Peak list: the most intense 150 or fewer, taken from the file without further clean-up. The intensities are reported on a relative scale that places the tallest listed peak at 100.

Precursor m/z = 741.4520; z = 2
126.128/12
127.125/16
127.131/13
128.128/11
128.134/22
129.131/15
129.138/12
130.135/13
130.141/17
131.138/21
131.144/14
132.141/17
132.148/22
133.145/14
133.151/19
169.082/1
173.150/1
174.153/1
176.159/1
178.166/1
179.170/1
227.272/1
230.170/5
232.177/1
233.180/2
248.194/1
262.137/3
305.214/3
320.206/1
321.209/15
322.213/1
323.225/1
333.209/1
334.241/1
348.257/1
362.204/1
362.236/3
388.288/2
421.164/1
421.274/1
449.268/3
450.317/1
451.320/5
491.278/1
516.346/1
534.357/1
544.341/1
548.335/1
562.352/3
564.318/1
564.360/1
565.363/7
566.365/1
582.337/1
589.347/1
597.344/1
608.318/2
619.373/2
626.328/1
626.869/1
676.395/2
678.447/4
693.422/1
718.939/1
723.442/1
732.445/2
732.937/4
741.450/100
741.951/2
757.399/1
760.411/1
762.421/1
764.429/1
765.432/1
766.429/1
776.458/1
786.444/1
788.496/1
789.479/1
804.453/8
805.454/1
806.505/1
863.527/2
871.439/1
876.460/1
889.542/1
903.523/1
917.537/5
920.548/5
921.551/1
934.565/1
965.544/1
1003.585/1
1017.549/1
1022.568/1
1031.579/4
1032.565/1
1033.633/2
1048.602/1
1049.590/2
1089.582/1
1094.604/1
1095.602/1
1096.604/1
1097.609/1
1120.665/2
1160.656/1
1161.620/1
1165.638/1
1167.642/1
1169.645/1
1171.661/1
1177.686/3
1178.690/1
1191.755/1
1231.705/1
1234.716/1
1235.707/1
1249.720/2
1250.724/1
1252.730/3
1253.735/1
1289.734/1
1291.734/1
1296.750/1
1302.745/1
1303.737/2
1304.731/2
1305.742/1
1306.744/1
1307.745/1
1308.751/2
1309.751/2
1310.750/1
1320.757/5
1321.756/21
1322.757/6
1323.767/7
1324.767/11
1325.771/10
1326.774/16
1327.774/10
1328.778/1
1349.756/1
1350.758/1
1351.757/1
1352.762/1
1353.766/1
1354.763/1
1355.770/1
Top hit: [TMTpro]-GSLGGQINK[TMTpro]
Confidence: 99%
Modifications: a TMTpro tag on the N-terminus and a TMTpro tag on K9
Molecular formula: C52[13C]14H114N14[15N]4O19
Theoretical neutral mass: 1480.8859 Da
Precursor error: +2.4 ppm
Share of listed intensity explained: 72%
Backbone bonds with an ion: 8 of 8
From protein: DNA-dependent protein kinase catalytic subunit (PRKDC, P78527)
Taxon: Homo sapiens
Neutral mass: 1480.889 Da
Peptide ends: one end was not made by the enzyme
Stretches of unproven order: none
Peak assignments:
- 126.13: reporter
- 127.13: reporter
- 127.13: reporter
- 128.13: reporter
- 128.13: reporter
- 129.13: reporter
- 129.14: reporter
- 130.14: reporter
- 130.14: reporter
- 131.14: reporter
- 131.14: reporter
- 132.14: reporter
- 132.15: reporter
- 133.15: reporter
- 133.15: reporter
- 305.21: tag ion
- 334.24: a1
- 362.24: b1
- 421.27: a2
- 449.27: b2
- 451.32: y1
- 534.36: a3
- 544.34: b3-H2O
- 548.34: y2-NH3
- 562.35: b3
- 565.36: y2
- 566.37: y2 iso1
- 619.37: b4
- 676.40: b5
- 678.45: y3
- 732.45: p-H2O^2
- 732.94: p-NH3^2
- 741.45: p^2
- 741.95: p^2 iso1
- 776.46: a6
- 786.44: b6-H2O
- 788.50: y4-H2O
- 789.48: y4-NH3
- 804.45: b6
- 805.45: b6 iso1
- 806.51: y4
- 863.53: y5
- 889.54: a7
- 903.52: y6-NH3
- 917.54: b7
- 920.55: y6
- 921.55: y6 iso1
- 1003.59: a8
- 1031.58: b8
- 1033.63: y7
- 1120.67: y8

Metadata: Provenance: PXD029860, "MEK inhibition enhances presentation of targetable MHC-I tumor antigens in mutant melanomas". This one is from Homo sapiens. Experimental condition: strain: SK-MEL-28; material: melanoma cells. Protease used: trypsin. Spectra were acquired by HCD fragmentation; the instrument was Orbitrap Exploris 480.